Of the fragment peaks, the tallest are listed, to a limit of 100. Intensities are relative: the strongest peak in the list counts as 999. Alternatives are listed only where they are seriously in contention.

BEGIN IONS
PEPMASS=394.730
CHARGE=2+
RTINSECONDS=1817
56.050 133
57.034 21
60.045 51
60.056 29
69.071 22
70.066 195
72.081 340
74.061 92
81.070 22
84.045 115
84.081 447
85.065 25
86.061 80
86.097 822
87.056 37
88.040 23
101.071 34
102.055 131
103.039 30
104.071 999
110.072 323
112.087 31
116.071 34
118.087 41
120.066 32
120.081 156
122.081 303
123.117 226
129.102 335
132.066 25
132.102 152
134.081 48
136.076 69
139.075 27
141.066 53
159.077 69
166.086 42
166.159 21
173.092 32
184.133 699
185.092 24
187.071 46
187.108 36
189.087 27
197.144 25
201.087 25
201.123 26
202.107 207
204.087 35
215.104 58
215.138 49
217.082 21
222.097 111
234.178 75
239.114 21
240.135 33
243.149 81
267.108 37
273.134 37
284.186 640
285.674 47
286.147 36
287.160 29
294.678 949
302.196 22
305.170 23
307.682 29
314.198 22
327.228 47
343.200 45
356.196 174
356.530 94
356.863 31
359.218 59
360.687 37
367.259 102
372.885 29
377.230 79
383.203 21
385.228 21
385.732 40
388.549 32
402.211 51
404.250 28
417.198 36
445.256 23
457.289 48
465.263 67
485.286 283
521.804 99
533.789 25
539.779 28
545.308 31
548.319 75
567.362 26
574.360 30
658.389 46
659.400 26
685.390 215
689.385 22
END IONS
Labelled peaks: 118.09 (y1), 404.25 (y4), 574.36 (y6), 689.39 (y7), 215.10 (b2), 187.11 (a2), 60.05 (imm(S)), 72.08 (imm(V)), 84.08 (imm(K-17)), 88.04 (imm(D))
Candidate: VDAVASKV, probability 85%
PTMs: none | Share of listed intensity explained: 10% | Protein match: Charged multivesicular body protein 1a (CHMP1A, Q9HD42) | Observed mass: 787.445 Da | Residues the ladder does not order: A3-V4, A5-K7

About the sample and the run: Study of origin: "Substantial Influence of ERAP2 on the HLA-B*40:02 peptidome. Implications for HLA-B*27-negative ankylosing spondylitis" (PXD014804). Sample species: Homo sapiens. Measurement was carried out with no protease digestion. The fragmentation method was HCD, and the measurements were made on Q Exactive.